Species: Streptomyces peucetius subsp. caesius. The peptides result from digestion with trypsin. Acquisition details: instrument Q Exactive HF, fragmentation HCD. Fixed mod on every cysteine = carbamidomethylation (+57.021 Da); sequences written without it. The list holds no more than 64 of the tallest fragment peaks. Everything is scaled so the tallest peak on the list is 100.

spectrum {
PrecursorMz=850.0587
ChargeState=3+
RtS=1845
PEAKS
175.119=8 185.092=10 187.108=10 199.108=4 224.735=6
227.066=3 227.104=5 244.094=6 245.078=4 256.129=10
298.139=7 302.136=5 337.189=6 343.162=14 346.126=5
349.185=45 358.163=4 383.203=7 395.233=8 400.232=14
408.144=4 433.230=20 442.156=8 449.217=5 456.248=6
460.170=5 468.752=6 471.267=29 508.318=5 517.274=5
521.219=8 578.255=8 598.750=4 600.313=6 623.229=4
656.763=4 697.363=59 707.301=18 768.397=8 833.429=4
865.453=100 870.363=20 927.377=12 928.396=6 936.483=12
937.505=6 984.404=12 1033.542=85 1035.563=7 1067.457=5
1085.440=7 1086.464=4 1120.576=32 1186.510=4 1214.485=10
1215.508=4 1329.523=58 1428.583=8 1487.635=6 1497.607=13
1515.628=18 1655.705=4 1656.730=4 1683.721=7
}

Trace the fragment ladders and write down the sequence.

Precursor neutral mass is 2547.154 Da (m/z 850.0587, charge state 3+).

Start at 19.018 (water plus a proton) and follow the y series from the C-terminus:
y1 175.119: +156.101 = R
y3 400.232: +225.113 = tentatively P + Q, order unknown
y4 471.267: +71.035 = A
y5 600.313: +129.046 = E
y6 697.363: +97.050 = P
y7 768.397: +71.034 = A
y8 865.453: +97.056 = P
y9 936.483: +71.030 = A
y10 1033.542: +97.059 = P
y11 1120.576: +87.034 = S
Step from the last y ion to MH+: 1427.59 = residues not identified by this step

b ions, from the N-terminus, starting at a proton (1.007):
b 449.217: +448.210 = residues not identified by this step
b 578.255: +129.038 = E
b 707.301: +129.046 = E
b 870.363: +163.062 = Y
b 927.377: +57.014 = G
b 984.404: +57.027 = G
b 1085.440: +101.036 = T
b 1214.485: +129.045 = E
b 1329.523: +115.038 = D
b 1428.583: +99.060 = V
b 1515.628: +87.045 = S
b 1683.721: +168.093 = tentatively A + P, order unknown

Partial sequence: [gap 448.210]EEYGGTEDVSPAPAPEA[gap 225.113]R.

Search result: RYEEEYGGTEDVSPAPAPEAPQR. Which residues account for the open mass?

- RYE: calculated 448.207, observed 448.210
- PQ: calculated 225.111, observed 225.113
Total: 2547.151 Da calculated, 2547.154 Da from the precursor.

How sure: 99%
Identified fragments: 175.119 [y1+] | 400.232 [y3+] | 471.267 [y4+] | 600.313 [y5+] | 697.363 [y6+] | 349.185 [y6++] | 768.397 [y7+] | 865.453 [y8+] | 433.230 [y8++] | 936.483 [y9+] | 468.752 [y9++] | 1033.542 [y10+] | 517.274 [y10++] | 1120.576 [y11+] | 449.217 [b3+] | 578.255 [b4+] | 707.301 [b5+] | 870.363 [b6+] | 927.377 [b7+] | 984.404 [b8+] | 1085.440 [b9+] | 1214.485 [b10+] | 1329.523 [b11+] | 1428.583 [b12+] | 1515.628 [b13+] | 1683.721 [b15+] | 383.203 [y3-NH3+] | 1067.457 [b9-H2O+] | 598.750 [b10-H2O++] | 1497.607 [b13-H2O+] | 1487.635 [a13+] | 185.092 [internal SP] | 187.108 [internal VS] | 199.108 [internal PE-CO] | 227.066 [internal ED-H2O] | 227.104 [internal PE] | 245.078 [internal ED] | 256.129 [internal SPA] | 298.139 [internal APE] | 302.136 [internal DVS] | 337.189 [internal PAPA] | 346.126 [internal TED]